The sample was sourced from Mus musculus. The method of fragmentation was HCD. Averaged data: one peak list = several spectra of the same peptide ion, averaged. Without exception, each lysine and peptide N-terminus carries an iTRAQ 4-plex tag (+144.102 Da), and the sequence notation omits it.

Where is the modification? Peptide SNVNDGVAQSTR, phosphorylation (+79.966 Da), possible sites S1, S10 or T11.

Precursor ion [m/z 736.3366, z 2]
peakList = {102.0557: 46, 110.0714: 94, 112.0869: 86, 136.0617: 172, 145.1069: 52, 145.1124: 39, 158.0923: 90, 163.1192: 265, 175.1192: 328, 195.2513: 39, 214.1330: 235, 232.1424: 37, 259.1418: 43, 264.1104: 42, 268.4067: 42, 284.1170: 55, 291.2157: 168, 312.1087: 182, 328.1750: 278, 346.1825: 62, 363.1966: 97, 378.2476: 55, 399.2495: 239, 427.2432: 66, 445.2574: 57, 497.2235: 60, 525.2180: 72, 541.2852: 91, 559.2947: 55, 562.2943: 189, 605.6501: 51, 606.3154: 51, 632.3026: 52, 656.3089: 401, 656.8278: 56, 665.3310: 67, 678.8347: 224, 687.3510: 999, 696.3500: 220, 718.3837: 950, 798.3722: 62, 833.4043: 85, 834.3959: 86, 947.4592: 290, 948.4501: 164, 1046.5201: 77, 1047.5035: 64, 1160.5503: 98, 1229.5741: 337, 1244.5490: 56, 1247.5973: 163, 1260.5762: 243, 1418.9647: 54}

y5+ at 562.2943, y7+ at 718.3837 and y9+ at 947.4592 will fit S1 but will not fit S10. S1, not T11, is consistent with y5+ at 562.2943, y7+ at 718.3837 and y9+ at 947.4592. The modification is located at S1, i.e. S[+79.9663]NVNDGVAQSTR.

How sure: 99%
Identified fragments: 687.3510 is p-H3PO4++; 718.3837 is y7+; 656.3089 is b5-H3PO4+; 175.1192 is y1+; 947.4592 is y9+; 328.1750 is b2-H3PO4+; 562.2943 is y5+; 312.1087 is b1+; 948.4501 is y9+ M+1; 1160.5503 is y11+; 363.1966 is y3+; 541.2852 is b4-H3PO4+; 158.0923 is y1-NH3+; 834.3959 is y8+ M+1; 112.0869 is imm. R-NH3; 833.4043 is y8+; 1046.5201 is y10+; 525.2180 is b3+; 427.2432 is b3-H3PO4+; 497.2235 is a3+; 284.1170 is a1+; 145.1069 is intact tag; 259.1418 is y2-NH3+